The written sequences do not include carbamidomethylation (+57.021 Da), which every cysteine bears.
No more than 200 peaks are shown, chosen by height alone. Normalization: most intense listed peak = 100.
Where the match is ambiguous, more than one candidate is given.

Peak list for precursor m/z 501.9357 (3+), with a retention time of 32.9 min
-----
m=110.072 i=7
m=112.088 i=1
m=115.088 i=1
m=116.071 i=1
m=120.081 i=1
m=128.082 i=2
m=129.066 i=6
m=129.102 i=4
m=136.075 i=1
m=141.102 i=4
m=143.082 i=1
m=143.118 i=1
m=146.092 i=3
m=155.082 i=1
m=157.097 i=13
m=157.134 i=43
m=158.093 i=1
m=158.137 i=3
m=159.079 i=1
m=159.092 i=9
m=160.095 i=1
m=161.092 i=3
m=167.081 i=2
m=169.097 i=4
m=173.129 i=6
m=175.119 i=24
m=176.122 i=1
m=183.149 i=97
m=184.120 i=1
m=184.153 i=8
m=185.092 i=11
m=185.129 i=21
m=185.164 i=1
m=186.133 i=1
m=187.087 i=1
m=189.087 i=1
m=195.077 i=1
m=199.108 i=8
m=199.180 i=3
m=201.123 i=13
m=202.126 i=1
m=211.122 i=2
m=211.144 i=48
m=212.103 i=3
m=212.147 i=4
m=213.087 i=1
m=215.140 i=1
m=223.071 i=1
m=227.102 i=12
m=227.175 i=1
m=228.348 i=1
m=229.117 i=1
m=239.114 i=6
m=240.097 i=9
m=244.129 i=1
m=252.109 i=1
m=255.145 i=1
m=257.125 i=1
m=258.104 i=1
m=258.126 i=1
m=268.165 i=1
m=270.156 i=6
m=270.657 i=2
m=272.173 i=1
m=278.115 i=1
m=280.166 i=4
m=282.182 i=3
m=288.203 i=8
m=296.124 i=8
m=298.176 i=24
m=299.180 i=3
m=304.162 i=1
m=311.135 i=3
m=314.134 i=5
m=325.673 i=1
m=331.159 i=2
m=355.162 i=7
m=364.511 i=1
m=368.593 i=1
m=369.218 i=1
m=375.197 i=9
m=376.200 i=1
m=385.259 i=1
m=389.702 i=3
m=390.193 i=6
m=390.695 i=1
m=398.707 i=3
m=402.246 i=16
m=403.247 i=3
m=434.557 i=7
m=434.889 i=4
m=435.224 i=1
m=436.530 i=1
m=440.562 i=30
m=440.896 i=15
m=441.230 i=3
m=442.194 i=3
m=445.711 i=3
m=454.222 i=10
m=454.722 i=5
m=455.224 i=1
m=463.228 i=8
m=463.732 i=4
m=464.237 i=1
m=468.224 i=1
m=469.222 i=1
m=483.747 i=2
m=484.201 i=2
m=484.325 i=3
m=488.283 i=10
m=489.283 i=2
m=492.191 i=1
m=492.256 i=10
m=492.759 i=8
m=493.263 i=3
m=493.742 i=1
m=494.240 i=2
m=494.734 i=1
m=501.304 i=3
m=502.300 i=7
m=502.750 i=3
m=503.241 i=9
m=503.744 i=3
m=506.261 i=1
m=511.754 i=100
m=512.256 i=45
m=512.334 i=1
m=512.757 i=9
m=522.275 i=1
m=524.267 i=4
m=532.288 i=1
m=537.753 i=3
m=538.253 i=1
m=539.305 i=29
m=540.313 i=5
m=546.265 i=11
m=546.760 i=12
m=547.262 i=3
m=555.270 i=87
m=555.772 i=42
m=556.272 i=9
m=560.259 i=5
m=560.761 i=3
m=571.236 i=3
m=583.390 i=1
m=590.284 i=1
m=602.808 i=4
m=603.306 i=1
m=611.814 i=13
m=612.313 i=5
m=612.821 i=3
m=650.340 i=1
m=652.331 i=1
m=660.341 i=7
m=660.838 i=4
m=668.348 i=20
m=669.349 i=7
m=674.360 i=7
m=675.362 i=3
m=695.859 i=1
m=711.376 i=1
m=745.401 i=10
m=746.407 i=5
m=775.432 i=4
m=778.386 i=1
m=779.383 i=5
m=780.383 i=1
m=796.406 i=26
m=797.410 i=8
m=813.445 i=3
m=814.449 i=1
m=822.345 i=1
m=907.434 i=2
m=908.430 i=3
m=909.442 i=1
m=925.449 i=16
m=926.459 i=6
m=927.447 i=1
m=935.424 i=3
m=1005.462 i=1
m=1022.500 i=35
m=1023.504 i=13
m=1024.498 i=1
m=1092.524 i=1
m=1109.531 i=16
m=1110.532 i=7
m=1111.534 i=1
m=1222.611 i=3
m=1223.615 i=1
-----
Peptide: LAPLSPEQEHNLR
Estimated confidence: confident, 99%
Modifications: none; Theoretical neutral mass: 1502.7841 Da; Mass error: +0.8 ppm; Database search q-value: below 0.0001; Protein: D-lysine 5,6-aminomutase, alpha subunit (kamD, Q1D462); Measured neutral mass: 1502.785 Da
Peaks accounted for: y1 = 175.119, y2 = 288.203, y3 = 402.246, y4 = 539.305, y4^2 = 270.156, y5 = 668.348, y6 = 796.406, y6^2 = 398.707, y7 = 925.449, y7^2 = 463.228, y8 = 1022.500, y8^2 = 511.754, y9 = 1109.531, y9^2 = 555.270, y10 = 1222.611, y10^2 = 611.814, y11^2 = 660.341, y11^3 = 440.562, y12^2 = 695.859, b2 = 185.129, b3 = 282.182, y1-NH3 = 158.093, y4-NH3 = 522.275, y5-H2O = 650.340, y5-H2O^2 = 325.673, y6-NH3 = 779.383, y6-H2O^2 = 389.702, y6-NH3^2 = 390.193, y7-H2O = 907.434, y7-NH3 = 908.430, y7-H2O^2 = 454.222, y9-H2O^2 = 546.265, y9-NH3^2 = 546.760, y10-H2O^2 = 602.808, a2 = 157.134, internal AP-CO = 141.102, internal SP-CO = 157.097, internal SP-H2O = 167.081, internal AP = 169.097, internal LS-CO = 173.129, internal PL-CO = 183.149, internal SP = 185.092, internal PE-CO = 199.108, internal LS = 201.123, internal PL = 211.144, internal PE = 227.102, internal HN = 252.109, internal PLS-H2O = 280.166, internal SPE-H2O = 296.124, internal PLS = 298.176, internal SPE = 314.134, internal PEQ = 355.162, internal SPEQ = 442.194, internal PEQE = 484.201, internal PLSPEQ = 652.331, immonium H = 110.072, immonium R-NH3 = 112.088, a2 isotope = 158.137, y1 isotope = 176.122, internal PL-CO isotope = 184.153, b2 isotope = 186.133, internal LS isotope = 202.126, internal PL isotope = 212.147, y4^2 isotope = 270.657, internal PLS isotope = 299.180, y6-NH3^2 isotope = 390.695, y3 isotope = 403.247, y11^3 isotope = 440.896, y11^3 2nd isotope = 441.230, y7-H2O^2 isotope = 454.722, y7-H2O^2 2nd isotope = 455.224, y7^2 isotope = 463.732, y7^2 2nd isotope = 464.237, y8^2 isotope = 512.256, y8^2 2nd isotope = 512.757, y4 isotope = 540.313, y9-NH3^2 isotope = 547.262, y9^2 isotope = 555.772, y9^2 2nd isotope = 556.272, y10-H2O^2 isotope = 603.306, y10^2 isotope = 612.313, y11^2 isotope = 660.838, y5 isotope = 669.349, y6-NH3 isotope = 780.383, y6 isotope = 797.410, y7 isotope = 926.459, y8 isotope = 1023.504, y9 isotope = 1110.532, y9 2nd isotope = 1111.534, y10 isotope = 1223.615

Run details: The sample is from Myxococcus xanthus DK 1622. Sample details: strain: DK1622 derivative. Peptides were produced with trypsin as the protease. The spectra were recorded on Q Exactive.